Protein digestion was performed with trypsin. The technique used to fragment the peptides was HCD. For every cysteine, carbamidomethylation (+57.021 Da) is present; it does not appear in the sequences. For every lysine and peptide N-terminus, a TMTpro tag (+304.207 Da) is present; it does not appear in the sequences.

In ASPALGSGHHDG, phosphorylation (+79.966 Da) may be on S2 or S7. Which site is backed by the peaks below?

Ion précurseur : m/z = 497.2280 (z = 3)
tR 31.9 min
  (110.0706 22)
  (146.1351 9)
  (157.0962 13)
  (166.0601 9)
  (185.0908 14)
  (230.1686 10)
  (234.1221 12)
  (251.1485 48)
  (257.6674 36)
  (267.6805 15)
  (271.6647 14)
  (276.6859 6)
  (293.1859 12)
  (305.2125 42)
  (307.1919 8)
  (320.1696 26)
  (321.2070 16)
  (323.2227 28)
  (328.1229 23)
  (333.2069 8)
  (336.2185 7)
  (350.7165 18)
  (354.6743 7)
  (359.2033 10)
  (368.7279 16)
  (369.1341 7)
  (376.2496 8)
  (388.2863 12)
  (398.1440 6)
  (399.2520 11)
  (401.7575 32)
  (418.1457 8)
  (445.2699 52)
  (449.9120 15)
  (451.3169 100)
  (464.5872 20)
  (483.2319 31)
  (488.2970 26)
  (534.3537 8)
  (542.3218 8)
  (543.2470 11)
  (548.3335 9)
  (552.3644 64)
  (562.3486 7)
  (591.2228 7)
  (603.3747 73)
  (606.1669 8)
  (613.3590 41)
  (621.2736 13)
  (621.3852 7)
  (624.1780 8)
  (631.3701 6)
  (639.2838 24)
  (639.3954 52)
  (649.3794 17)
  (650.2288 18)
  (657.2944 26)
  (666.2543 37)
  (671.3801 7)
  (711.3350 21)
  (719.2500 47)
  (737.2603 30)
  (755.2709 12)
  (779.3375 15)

The signal assigned to y7 at 666.2543, b4 at 711.3350 and y8 at 779.3375 is compatible with S2 and not with S7. The site is S2: AS[+79.9663]PALGSGHHDG.

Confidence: secure, 99%
Assigned peaks: 328.1229 y3 +HDG; 666.2543 y7; 779.3375 y8 +L; 376.2496 b1 +A; 543.2470 b2 +S[+79.9663]; 711.3350 b4 +PA; 591.2228 y6-H2O; 445.2699 b2-H3PO4; 542.3218 b3-H3PO4; 613.3590 b4-H3PO4; 110.0706 imm. H; 305.2125 cleaved tag